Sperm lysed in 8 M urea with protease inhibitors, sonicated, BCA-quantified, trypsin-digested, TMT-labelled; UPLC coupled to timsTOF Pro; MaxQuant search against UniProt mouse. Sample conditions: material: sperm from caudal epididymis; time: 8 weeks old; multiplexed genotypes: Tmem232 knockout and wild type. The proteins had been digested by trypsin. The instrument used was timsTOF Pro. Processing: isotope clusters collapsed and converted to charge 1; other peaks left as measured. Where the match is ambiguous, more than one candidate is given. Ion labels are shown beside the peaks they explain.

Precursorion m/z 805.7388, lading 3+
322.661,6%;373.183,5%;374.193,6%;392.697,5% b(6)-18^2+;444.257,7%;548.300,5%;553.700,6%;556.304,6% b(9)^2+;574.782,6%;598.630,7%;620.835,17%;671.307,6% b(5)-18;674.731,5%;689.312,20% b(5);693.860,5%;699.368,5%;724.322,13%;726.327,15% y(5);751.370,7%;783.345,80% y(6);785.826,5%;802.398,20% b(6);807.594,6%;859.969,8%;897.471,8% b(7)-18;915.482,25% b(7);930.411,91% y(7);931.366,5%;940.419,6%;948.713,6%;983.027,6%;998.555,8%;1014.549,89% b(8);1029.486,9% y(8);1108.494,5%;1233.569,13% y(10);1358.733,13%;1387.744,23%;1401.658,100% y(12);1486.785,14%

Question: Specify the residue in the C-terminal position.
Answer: Arginine, symbol R.

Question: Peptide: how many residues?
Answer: 20 residues.

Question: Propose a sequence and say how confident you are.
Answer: EHWVHILVPAGFVFGC[+57.0215]YLDR
Confidence: confident, 99%

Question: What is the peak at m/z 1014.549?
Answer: m/z: 1014.549 | Ion: b(8) | Description: the first 8 residues (EHWVHILV), charge 1+

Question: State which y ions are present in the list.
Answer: y5, y6, y7, y8, y10 and y12.

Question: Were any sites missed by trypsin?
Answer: None present.

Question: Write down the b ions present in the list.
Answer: b5, b6, b7, b8 and b9.